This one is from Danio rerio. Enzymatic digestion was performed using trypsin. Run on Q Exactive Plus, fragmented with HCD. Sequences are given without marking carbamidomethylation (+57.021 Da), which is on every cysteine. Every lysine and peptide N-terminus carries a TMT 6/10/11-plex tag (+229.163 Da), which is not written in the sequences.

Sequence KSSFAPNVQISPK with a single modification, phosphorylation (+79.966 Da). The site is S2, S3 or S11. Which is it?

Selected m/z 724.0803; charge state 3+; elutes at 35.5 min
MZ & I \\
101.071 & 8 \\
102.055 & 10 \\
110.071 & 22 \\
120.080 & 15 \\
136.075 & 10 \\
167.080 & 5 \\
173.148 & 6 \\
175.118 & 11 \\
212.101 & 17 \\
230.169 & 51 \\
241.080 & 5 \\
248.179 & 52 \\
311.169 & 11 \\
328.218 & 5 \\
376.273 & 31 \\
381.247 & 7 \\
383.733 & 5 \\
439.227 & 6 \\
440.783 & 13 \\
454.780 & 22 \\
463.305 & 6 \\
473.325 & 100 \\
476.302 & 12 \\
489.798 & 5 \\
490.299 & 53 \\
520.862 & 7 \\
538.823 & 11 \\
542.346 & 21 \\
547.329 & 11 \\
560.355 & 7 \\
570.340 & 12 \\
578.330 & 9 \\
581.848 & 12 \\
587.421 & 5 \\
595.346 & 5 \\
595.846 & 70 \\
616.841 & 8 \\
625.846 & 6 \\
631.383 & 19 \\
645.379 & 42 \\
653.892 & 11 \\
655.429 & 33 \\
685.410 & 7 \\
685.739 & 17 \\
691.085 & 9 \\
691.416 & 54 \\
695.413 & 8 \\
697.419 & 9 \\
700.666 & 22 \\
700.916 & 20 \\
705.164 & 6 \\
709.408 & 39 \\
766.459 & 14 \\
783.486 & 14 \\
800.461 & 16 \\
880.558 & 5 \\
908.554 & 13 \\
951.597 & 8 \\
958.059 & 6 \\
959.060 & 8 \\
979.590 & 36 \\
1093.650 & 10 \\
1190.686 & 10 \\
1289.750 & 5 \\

So it is S11: KSSFAPNVQIS[+79.9663]PK. Placement on S11 fits b5++ at 490.299, b7++ at 595.846 and b8++ at 645.379; placement on S3 does not. The evidence from b5++ at 490.299, b7++ at 595.846 and b8++ at 645.379 fits S11 and not S2.

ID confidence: very strong
Interpreted peaks: 376.273 is y1, 473.325 is y2, 587.421 is b1, 381.247 is b3++, 908.554 is b4, 454.780 is b4++, 979.590 is b5, 490.299 is b5++, 538.823 is b6++, 1190.686 is b7, 595.846 is b7++, 1289.750 is b8, 645.379 is b8++, 709.408 is b9++, 542.346 is y3-H3PO4, 655.429 is y4-H3PO4, 328.218 is y4-H3PO4++, 783.486 is y5-H3PO4, 1093.650 is y8-H3PO4, 547.329 is y8-H3PO4++, 800.461 is b11-H3PO4++, 880.558 is a4, 951.597 is a5, 691.416 is p-H3PO4+++, 212.101 is internal PN, 311.169 is internal PNV, 439.227 is internal PNVQ, 101.071 is immonium Q, 120.080 is immonium F, 230.169 is cleaved tag